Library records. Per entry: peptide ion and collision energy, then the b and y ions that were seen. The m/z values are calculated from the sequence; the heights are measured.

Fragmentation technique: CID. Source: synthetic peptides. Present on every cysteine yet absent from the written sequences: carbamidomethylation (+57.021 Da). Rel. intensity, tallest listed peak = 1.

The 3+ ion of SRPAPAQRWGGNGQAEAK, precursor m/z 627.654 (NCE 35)
picco 209.62 int. 0.01 (y4(2+))
picco 218.15 int. 0.05 (y2)
picco 244.14 int. 0.03 (b2)
picco 255.15 int. 0.01 (b5(2+))
picco 273.65 int. 0.01 (y5(2+))
picco 290.66 int. 0.01 (b6(2+))
picco 302.16 int. 0.01 (y6(2+))
picco 341.19 int. 0.01 (b3)
picco 347.19 int. 0.01 (y3)
picco 354.69 int. 0.01 (b7(2+))
picco 359.18 int. 0.01 (y7(2+))
picco 412.23 int. 0.02 (b4)
picco 416.20 int. 0.01 (y9(2+))
picco 418.23 int. 0.02 (y4)
picco 432.74 int. 0.04 (b8(2+))
picco 509.24 int. 0.01 (y10(2+))
picco 509.28 int. 0.01 (b5)
picco 525.78 int. 0.01 (b9(2+))
picco 546.29 int. 0.01 (y5)
picco 554.29 int. 0.02 (b10(2+))
picco 580.32 int. 0.02 (b6)
picco 582.80 int. 0.03 (b11(2+))
picco 587.29 int. 0.02 (y11(2+))
picco 603.31 int. 0.02 (y6)
picco 639.83 int. 0.03 (b12(2+))
picco 651.32 int. 0.01 (y12(2+))
picco 668.34 int. 0.03 (b13(2+))
picco 708.38 int. 0.01 (b7)
picco 717.35 int. 0.01 (y7)
picco 732.37 int. 0.15 (b14(2+))
picco 735.37 int. 0.08 (y14(2+))
picco 767.88 int. 0.11 (b15(2+))
picco 770.88 int. 0.01 (y15(2+))
picco 774.37 int. 0.01 (y8)
picco 819.41 int. 0.40 (y16(2+))
picco 831.40 int. 0.02 (y9)
picco 832.41 int. 1.00 (b16(2+))
picco 864.48 int. 0.01 (b8)
picco 867.92 int. 0.28 (b17(2+))
picco 897.46 int. 0.01 (y17(2+))
picco 1017.47 int. 0.02 (y10)
picco 1050.56 int. 0.01 (b9)
picco 1107.58 int. 0.01 (b10)
picco 1164.60 int. 0.01 (b11)
picco 1173.58 int. 0.01 (y11)
picco 1278.65 int. 0.01 (b12)
picco 1301.63 int. 0.01 (y12)
picco 1335.67 int. 0.01 (b13)
picco 1372.67 int. 0.01 (y13)
picco 1463.73 int. 0.01 (b14)
picco 1469.72 int. 0.01 (y14)
picco 1540.76 int. 0.01 (y15)

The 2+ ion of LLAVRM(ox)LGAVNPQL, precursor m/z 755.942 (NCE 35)
picco 227.18 int. 0.01 (b2)
picco 260.16 int. 0.02 (y2)
picco 298.21 int. 0.02 (b3)
picco 357.21 int. 0.48 (y3)
picco 397.28 int. 0.02 (b4)
picco 407.25 int. 0.01 (b7(2+))
picco 471.26 int. 0.45 (y4)
picco 471.28 int. 0.45 (b9(2+))
picco 553.38 int. 0.04 (b5)
picco 570.32 int. 0.05 (y5)
picco 577.84 int. 0.06 (b11(2+))
picco 607.34 int. 0.08 (y11(2+))
picco 626.37 int. 0.07 (b12(2+))
picco 641.36 int. 0.13 (y6)
picco 690.40 int. 0.45 (b13(2+))
picco 698.38 int. 0.39 (y7)
picco 699.40 int. 0.19 (y13(2+))
picco 700.42 int. 0.06 (b6)
picco 811.47 int. 0.03 (y8)
picco 813.50 int. 0.16 (b7)
picco 870.52 int. 0.10 (b8)
picco 941.56 int. 0.14 (b9)
picco 958.50 int. 0.02 (y9)
picco 1040.63 int. 1.00 (b10)
picco 1114.60 int. 0.05 (y10)
picco 1154.67 int. 0.85 (b11)
picco 1213.67 int. 0.01 (y11)
picco 1251.72 int. 0.01 (b12)
picco 1284.71 int. 0.01 (y12)
picco 1379.78 int. 0.01 (b13)

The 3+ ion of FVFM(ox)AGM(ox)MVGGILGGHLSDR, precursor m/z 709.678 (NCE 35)
picco 247.14 int. 0.07 (b2)
picco 290.15 int. 0.01 (y2)
picco 314.16 int. 0.02 (y5(2+))
picco 371.19 int. 0.02 (y7(2+))
picco 377.18 int. 0.03 (y3)
picco 394.21 int. 0.06 (b3)
picco 484.27 int. 0.04 (y9(2+))
picco 490.26 int. 0.04 (y4)
picco 512.78 int. 0.07 (y10(2+))
picco 541.25 int. 0.19 (b4)
picco 541.29 int. 0.19 (y11(2+))
picco 590.83 int. 0.06 (y12(2+))
picco 612.29 int. 0.11 (b5)
picco 656.35 int. 0.40 (y13(2+))
picco 684.34 int. 0.19 (y6)
picco 729.86 int. 0.08 (y14(2+))
picco 741.36 int. 0.13 (y7)
picco 758.37 int. 0.48 (y15(2+))
picco 793.89 int. 0.30 (y16(2+))
picco 816.34 int. 0.08 (b7)
picco 819.39 int. 0.08 (b16(2+))
picco 854.45 int. 0.12 (y8)
picco 867.41 int. 0.35 (y17(2+))
picco 875.93 int. 0.03 (b17(2+))
picco 919.44 int. 0.05 (b18(2+))
picco 940.94 int. 1.00 (y18(2+))
picco 947.38 int. 0.08 (b8)
picco 967.53 int. 0.05 (y9)
picco 976.96 int. 0.07 (b19(2+))
picco 990.48 int. 0.14 (y19(2+))
picco 1024.55 int. 0.03 (y10)
picco 1046.45 int. 0.04 (b9)
picco 1081.57 int. 0.04 (y11)
picco 1160.49 int. 0.02 (b11)
picco 1180.64 int. 0.02 (y12)
picco 1273.58 int. 0.03 (b12)
picco 1311.68 int. 0.01 (y13)
picco 1386.66 int. 0.01 (b13)

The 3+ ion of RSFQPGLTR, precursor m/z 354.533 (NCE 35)
picco 122.57 int. 0.01 (b2(2+))
picco 138.59 int. 0.01 (y2(2+))
picco 175.12 int. 0.03 (y1)
picco 195.13 int. 0.02 (y3(2+))
picco 196.11 int. 0.01 (b3(2+))
picco 244.14 int. 0.03 (b2)
picco 260.14 int. 0.89 (b4(2+))
picco 272.17 int. 1.00 (y5(2+))
picco 276.17 int. 0.19 (y2)
picco 308.66 int. 0.08 (b5(2+))
picco 336.20 int. 0.03 (y6(2+))
picco 337.17 int. 0.23 (b6(2+))
picco 389.25 int. 0.16 (y3)
picco 391.21 int. 0.15 (b3)
picco 393.72 int. 0.10 (b7(2+))
picco 444.24 int. 0.06 (b8(2+))
picco 446.27 int. 0.18 (y4)
picco 453.25 int. 0.01 (y8(2+))
picco 519.27 int. 0.61 (b4)
picco 543.32 int. 0.94 (y5)
picco 616.32 int. 0.01 (b5)
picco 673.34 int. 0.02 (b6)
picco 786.43 int. 0.01 (b7)

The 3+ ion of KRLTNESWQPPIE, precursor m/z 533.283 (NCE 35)
picco 250.17 int. 0.01 (b4(2+))
picco 261.14 int. 0.02 (y2)
picco 285.20 int. 0.01 (b2)
picco 307.19 int. 0.01 (b5(2+))
picco 358.20 int. 0.02 (y3)
picco 371.71 int. 0.01 (b6(2+))
picco 398.29 int. 0.01 (b3)
picco 415.23 int. 0.01 (b7(2+))
picco 455.25 int. 0.36 (y4)
picco 499.34 int. 0.01 (b4)
picco 508.27 int. 0.02 (b8(2+))
picco 572.30 int. 0.60 (b9(2+))
picco 583.31 int. 0.01 (y5)
picco 613.38 int. 0.01 (b5)
picco 620.83 int. 0.05 (b10(2+))
picco 669.35 int. 0.09 (b11(2+))
picco 725.89 int. 1.00 (b12(2+))
picco 735.37 int. 0.02 (y12(2+))
picco 742.42 int. 0.01 (b6)
picco 769.39 int. 0.01 (y6)
picco 829.45 int. 0.01 (b7)
picco 856.42 int. 0.01 (y7)
picco 1015.53 int. 0.01 (b8)
picco 1143.59 int. 0.01 (b9)
picco 1337.70 int. 0.01 (b11)

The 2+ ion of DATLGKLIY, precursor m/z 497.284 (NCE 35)
picco 182.08 int. 0.37 (y1)
picco 187.07 int. 0.03 (b2)
picco 288.12 int. 0.07 (b3)
picco 295.17 int. 0.05 (y2)
picco 350.21 int. 0.01 (b7(2+))
picco 353.73 int. 0.01 (y6(2+))
picco 401.20 int. 0.09 (b4)
picco 404.25 int. 0.09 (y7(2+))
picco 406.75 int. 0.06 (b8(2+))
picco 408.25 int. 0.02 (y3)
picco 439.77 int. 0.01 (y8(2+))
picco 458.22 int. 0.01 (b5)
picco 536.34 int. 0.01 (y4)
picco 586.32 int. 0.02 (b6)
picco 593.37 int. 0.27 (y5)
picco 699.40 int. 0.11 (b7)
picco 706.45 int. 0.13 (y6)
picco 807.50 int. 0.08 (y7)
picco 812.49 int. 1.00 (b8)
picco 878.53 int. 0.01 (y8)

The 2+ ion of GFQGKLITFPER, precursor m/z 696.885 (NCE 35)
picco 205.10 int. 0.02 (b2)
picco 304.16 int. 0.01 (y2)
picco 316.18 int. 0.01 (b6(2+))
picco 333.16 int. 0.09 (b3)
picco 390.18 int. 0.11 (b4)
picco 401.21 int. 0.33 (y3)
picco 423.25 int. 0.01 (b8(2+))
picco 438.25 int. 0.01 (y7(2+))
picco 502.30 int. 0.04 (y8(2+))
picco 518.27 int. 0.11 (b5)
picco 530.81 int. 0.09 (y9(2+))
picco 548.28 int. 0.37 (y4)
picco 594.84 int. 0.16 (y10(2+))
picco 631.36 int. 0.40 (b6)
picco 649.33 int. 0.79 (y5)
picco 668.37 int. 0.05 (y11(2+))
picco 744.44 int. 0.34 (b7)
picco 762.41 int. 0.81 (y6)
picco 845.49 int. 0.17 (b8)
picco 875.50 int. 1.00 (y7)
picco 992.56 int. 0.19 (b9)
picco 1003.59 int. 0.12 (y8)
picco 1060.61 int. 0.40 (y9)
picco 1089.61 int. 0.01 (b10)
picco 1188.67 int. 0.03 (y10)
picco 1218.65 int. 0.05 (b11)

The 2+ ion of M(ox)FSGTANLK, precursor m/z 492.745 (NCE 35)
picco 147.11 int. 0.01 (y1)
picco 223.14 int. 0.01 (y4(2+))
picco 260.20 int. 0.05 (y2)
picco 295.11 int. 0.41 (b2)
picco 302.18 int. 0.01 (y6(2+))
picco 345.69 int. 0.01 (y7(2+))
picco 374.24 int. 0.05 (y3)
picco 382.14 int. 0.15 (b3)
picco 419.23 int. 0.01 (y8(2+))
picco 439.16 int. 0.03 (b4)
picco 445.28 int. 0.08 (y4)
picco 540.21 int. 0.02 (b5)
picco 546.32 int. 0.06 (y5)
picco 603.35 int. 0.48 (y6)
picco 611.25 int. 0.03 (b6)
picco 690.38 int. 1.00 (y7)
picco 725.29 int. 0.02 (b7)
picco 837.45 int. 0.07 (y8)
picco 838.38 int. 0.06 (b8)

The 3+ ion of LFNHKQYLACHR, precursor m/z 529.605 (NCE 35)
picco 156.59 int. 0.01 (y2(2+))
picco 175.12 int. 0.08 (y1)
picco 236.61 int. 0.01 (y3(2+))
picco 256.63 int. 0.01 (b4(2+))
picco 261.16 int. 0.08 (b2)
picco 272.13 int. 0.05 (y4(2+))
picco 312.18 int. 0.06 (y2)
picco 328.67 int. 0.09 (y5(2+))
picco 375.20 int. 0.07 (b3)
picco 384.71 int. 0.08 (b6(2+))
picco 410.20 int. 0.11 (y6(2+))
picco 466.24 int. 0.28 (b7(2+))
picco 472.21 int. 0.41 (y3)
picco 474.23 int. 0.04 (y7(2+))
picco 512.26 int. 1.00 (b4)
picco 522.78 int. 0.82 (b8(2+))
picco 538.28 int. 0.07 (y8(2+))
picco 543.25 int. 0.64 (y4)
picco 558.30 int. 0.15 (b9(2+))
picco 606.81 int. 0.32 (y9(2+))
picco 638.32 int. 0.06 (b10(2+))
picco 640.36 int. 0.08 (b5)
picco 656.33 int. 0.31 (y5)
picco 663.83 int. 0.68 (y10(2+))
picco 706.85 int. 0.13 (b11(2+))
picco 737.36 int. 0.36 (y11(2+))
picco 768.42 int. 0.06 (b6)
picco 819.39 int. 0.16 (y6)
picco 931.48 int. 0.02 (b7)
picco 947.45 int. 0.04 (y7)
picco 1044.56 int. 0.02 (b8)
picco 1075.55 int. 0.02 (y8)

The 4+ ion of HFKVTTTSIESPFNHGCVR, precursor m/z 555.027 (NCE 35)
picco 171.44 int. 0.02 (b4(3+))
picco 175.12 int. 0.03 (y1)
picco 205.12 int. 0.01 (b5(3+))
picco 207.12 int. 0.01 (b3(2+))
picco 210.10 int. 0.01 (y5(3+))
picco 246.12 int. 0.04 (y4(2+))
picco 248.12 int. 0.02 (y6(3+))
picco 274.19 int. 0.03 (y2)
picco 285.13 int. 0.12 (b2)
picco 297.14 int. 0.01 (y7(3+))
picco 301.50 int. 0.01 (b8(3+))
picco 307.18 int. 0.04 (b5(2+))
picco 314.65 int. 0.14 (y5(2+))
picco 329.49 int. 0.05 (y8(3+))
picco 357.70 int. 0.05 (b6(2+))
picco 358.50 int. 0.03 (y9(3+))
picco 371.67 int. 0.09 (y6(2+))
picco 382.20 int. 0.03 (b10(3+))
picco 401.52 int. 0.05 (y10(3+))
picco 408.22 int. 0.05 (b7(2+))
picco 411.22 int. 0.09 (b11(3+))
picco 413.23 int. 0.03 (b3)
picco 434.22 int. 0.31 (y3)
picco 439.21 int. 0.08 (y11(3+))
picco 443.57 int. 0.04 (b12(3+))
picco 445.21 int. 0.07 (y7(2+))
picco 451.74 int. 0.08 (b8(2+))
picco 468.22 int. 0.09 (y12(3+))
picco 491.24 int. 0.37 (y4)
picco 492.59 int. 0.15 (b13(3+))
picco 493.73 int. 0.36 (y8(2+))
picco 501.91 int. 0.08 (y13(3+))
picco 508.28 int. 0.16 (b9(2+))
picco 512.30 int. 0.16 (b4)
picco 535.59 int. 0.24 (y14(3+))
picco 537.25 int. 0.83 (y9(2+))
picco 569.27 int. 0.05 (y15(3+))
picco 572.80 int. 0.19 (b10(2+))
picco 576.29 int. 0.09 (b15(3+))
picco 595.30 int. 0.08 (b16(3+))
picco 601.77 int. 0.51 (y10(2+))
picco 602.29 int. 0.58 (y16(3+))
picco 613.35 int. 0.06 (b5)
picco 616.32 int. 0.11 (b11(2+))
picco 628.30 int. 0.16 (y5)
picco 644.99 int. 0.10 (y17(3+))
picco 658.31 int. 0.66 (y11(2+))
picco 681.66 int. 0.04 (b18(3+))
picco 701.83 int. 1.00 (y12(2+))
picco 714.39 int. 0.08 (b6)
picco 738.38 int. 0.20 (b13(2+))
picco 742.34 int. 0.10 (y6)
picco 752.35 int. 0.47 (y13(2+))
picco 795.40 int. 0.11 (b14(2+))
picco 802.88 int. 0.12 (y14(2+))
picco 815.44 int. 0.06 (b7)
picco 853.40 int. 0.04 (y15(2+))
picco 889.41 int. 0.03 (y7)
picco 892.44 int. 0.02 (b16(2+))
picco 902.47 int. 0.06 (b8)
picco 902.94 int. 0.06 (y16(2+))
picco 966.98 int. 0.01 (y17(2+))
picco 986.46 int. 0.05 (y8)
picco 1015.56 int. 0.02 (b9)
picco 1021.99 int. 0.01 (b18(2+))
picco 1040.52 int. 0.01 (y18(2+))
picco 1073.49 int. 0.02 (y9)
picco 1144.60 int. 0.01 (b10)
picco 1202.54 int. 0.01 (y10)
picco 1231.63 int. 0.01 (b11)
picco 1328.68 int. 0.01 (b12)

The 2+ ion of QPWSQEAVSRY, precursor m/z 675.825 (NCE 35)
picco 226.12 int. 0.10 (b2)
picco 298.16 int. 0.01 (y5(2+))
picco 338.18 int. 0.14 (y2)
picco 412.20 int. 0.01 (b3)
picco 425.21 int. 1.00 (y3)
picco 470.23 int. 0.01 (y8(2+))
picco 499.23 int. 0.04 (b4)
picco 524.28 int. 0.40 (y4)
picco 563.27 int. 0.29 (y9(2+))
picco 585.29 int. 0.16 (b10(2+))
picco 595.32 int. 0.37 (y5)
picco 611.80 int. 0.05 (y10(2+))
picco 627.29 int. 0.01 (b5)
picco 724.36 int. 0.40 (y6)
picco 756.33 int. 0.01 (b6)
picco 827.37 int. 0.01 (b7)
picco 852.42 int. 0.13 (y7)
picco 926.44 int. 0.02 (b8)
picco 939.45 int. 0.20 (y8)
picco 1013.47 int. 0.01 (b9)
picco 1125.53 int. 0.09 (y9)
picco 1169.57 int. 0.01 (b10)
picco 1222.59 int. 0.01 (y10)

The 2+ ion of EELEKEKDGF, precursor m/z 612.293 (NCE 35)
picco 223.11 int. 0.11 (y2)
picco 259.09 int. 0.13 (b2)
picco 298.14 int. 0.01 (y5(2+))
picco 315.16 int. 0.01 (b5(2+))
picco 338.13 int. 0.06 (y3)
picco 362.19 int. 0.04 (y6(2+))
picco 372.18 int. 0.05 (b3)
picco 426.71 int. 0.06 (y7(2+))
picco 443.73 int. 0.02 (b7(2+))
picco 466.23 int. 0.29 (y4)
picco 483.25 int. 1.00 (y8(2+))
picco 501.22 int. 0.33 (b4)
picco 501.24 int. 0.33 (b8(2+))
picco 529.75 int. 0.26 (b9(2+))
picco 547.77 int. 0.28 (y9(2+))
picco 595.27 int. 0.32 (y5)
picco 629.31 int. 0.02 (b5)
picco 723.37 int. 0.70 (y6)
picco 758.36 int. 0.08 (b6)
picco 852.41 int. 0.34 (y7)
picco 886.45 int. 0.11 (b7)
picco 965.49 int. 0.34 (y8)
picco 1001.48 int. 0.07 (b8)
picco 1058.50 int. 0.04 (b9)
picco 1094.54 int. 0.01 (y9)